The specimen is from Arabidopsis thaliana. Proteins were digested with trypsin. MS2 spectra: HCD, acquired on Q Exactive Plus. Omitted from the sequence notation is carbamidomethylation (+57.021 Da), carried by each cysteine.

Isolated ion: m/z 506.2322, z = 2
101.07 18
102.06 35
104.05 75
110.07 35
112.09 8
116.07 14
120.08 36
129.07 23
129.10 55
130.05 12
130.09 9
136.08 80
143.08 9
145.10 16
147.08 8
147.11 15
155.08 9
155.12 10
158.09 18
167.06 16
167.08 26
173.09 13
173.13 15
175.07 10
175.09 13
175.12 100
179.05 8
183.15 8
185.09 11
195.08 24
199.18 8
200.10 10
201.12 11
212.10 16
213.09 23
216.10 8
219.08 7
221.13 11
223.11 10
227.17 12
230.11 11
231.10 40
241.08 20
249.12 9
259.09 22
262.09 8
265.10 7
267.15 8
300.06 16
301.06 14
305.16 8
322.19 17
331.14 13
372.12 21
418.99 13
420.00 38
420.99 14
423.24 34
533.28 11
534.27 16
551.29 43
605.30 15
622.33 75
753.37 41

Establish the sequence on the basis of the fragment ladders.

From precursor m/z 506.2322 and charge 2+, the neutral mass comes to 1010.450 Da.

Starting from water plus a proton (19.018), the y series reads from the C-terminus:
y1 175.12: +156.10 = R
y2 322.19: +147.07 = F
y3 423.24: +101.05 = T
y4 551.29: +128.05 = Q
y5 622.33: +71.04 = A
y6 753.37: +131.04 = M
Beyond the last y ion, up to the whole peptide (MH+): 258.09 = maybe E + E

Result: [258.09]MAQTFR, incomplete where a mass is shown.

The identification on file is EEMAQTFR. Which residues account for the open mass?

- EE: calculated 258.085, observed 258.09
The whole peptide comes to 1010.449 Da, against 1010.450 measured.

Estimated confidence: 99%
Matched peaks: y1 (175.12), M immonium (104.05), y5 (622.33), y4 (551.29), y6 (753.37), a2 (231.10), F immonium (120.08), a1 (102.06), y3 (423.24), b2 (259.09), b3-H2O (372.12), b2-H2O (241.08), Q immonium (101.07), y1-NH3 (158.09), y2 (322.19), y4-NH3 (534.27), internal QT-H2O (212.10), y5-NH3 (605.30), internal MAQ (331.14), internal QT (230.11), internal TF-CO (221.13), y4-H2O (533.28), internal AQ (200.10), internal TF (249.12), y2-NH3 (305.16), y4-H2O++ (267.15), R-NH3 immonium (112.09)